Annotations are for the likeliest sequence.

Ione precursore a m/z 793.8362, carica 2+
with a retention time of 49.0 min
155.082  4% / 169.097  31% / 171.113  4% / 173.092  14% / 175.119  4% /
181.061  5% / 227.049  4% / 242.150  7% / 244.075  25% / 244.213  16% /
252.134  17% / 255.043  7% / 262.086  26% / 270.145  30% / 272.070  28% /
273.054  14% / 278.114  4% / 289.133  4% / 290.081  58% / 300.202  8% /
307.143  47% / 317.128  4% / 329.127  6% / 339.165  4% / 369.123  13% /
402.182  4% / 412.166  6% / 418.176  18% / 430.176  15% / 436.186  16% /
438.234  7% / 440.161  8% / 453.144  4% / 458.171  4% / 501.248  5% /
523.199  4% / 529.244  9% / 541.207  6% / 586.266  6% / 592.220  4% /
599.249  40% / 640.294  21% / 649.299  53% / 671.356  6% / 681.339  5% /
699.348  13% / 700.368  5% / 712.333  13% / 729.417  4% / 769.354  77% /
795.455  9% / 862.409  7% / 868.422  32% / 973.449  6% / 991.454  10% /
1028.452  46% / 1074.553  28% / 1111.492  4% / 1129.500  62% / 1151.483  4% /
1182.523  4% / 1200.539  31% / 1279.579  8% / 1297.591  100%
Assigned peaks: 155.082 (AT-H2O internal) | 169.097 (PA internal) | 171.113 (GL internal) | 173.092 (AT internal) | 252.134 (PAT-H2O internal) | 262.086 (a2) | 270.145 (PAT internal) | 272.070 (b2-H2O) | 289.133 (y2-H2O) | 290.081 (b2) | 307.143 (y2) | 317.128 (C(+57.02)VG internal) | 329.127 (C(+57.02)PA internal) | 369.123 (b3-H2O) | 418.176 (y3-H2O) | 430.176 (a4) | 436.186 (y3) | 440.161 (b4-H2O) | 453.144 (YEC(+57.02) internal) | 458.171 (b4) | 529.244 (PATC(+57.02)V internal) | 541.207 (b5-H2O) | 586.266 (PATC(+57.02)VG internal) | 599.249 (y4) | 640.294 (y11-H2O^2+) | 649.299 (y11^2+) | 712.333 (y5) | 769.354 (y6) | 868.422 (y7) | 1028.452 (y8) | 1111.492 (y9-H2O) | 1129.500 (y9) | 1151.483 (b10) | 1182.523 (y10-H2O) | 1200.539 (y10) | 1279.579 (y11-H2O) | 1297.591 (y11)
Interpretation: EC(+57.02)PATC(+57.02)VGLYEC(+57.02)K - secure, 99%
PTMs: carbamidomethylation on C2, carbamidomethylation on C6 and carbamidomethylation on C12 | Formula: C65H103N17O23S3 | Explained intensity: 80% | Cleavages seen: 10 of 12 | Source protein: Galactose/N-acetyl-D-galactosamine lectin heavy subunit 2 (hgl2, P23502) | Residues: 439-451 | Stretches of unproven order: E1-C2, C12-K13

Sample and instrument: The biological source of the sample is Entamoeba histolytica HM-1:IMSS. The proteins underwent trypsin digestion. Data were collected on Orbitrap Fusion Lumos.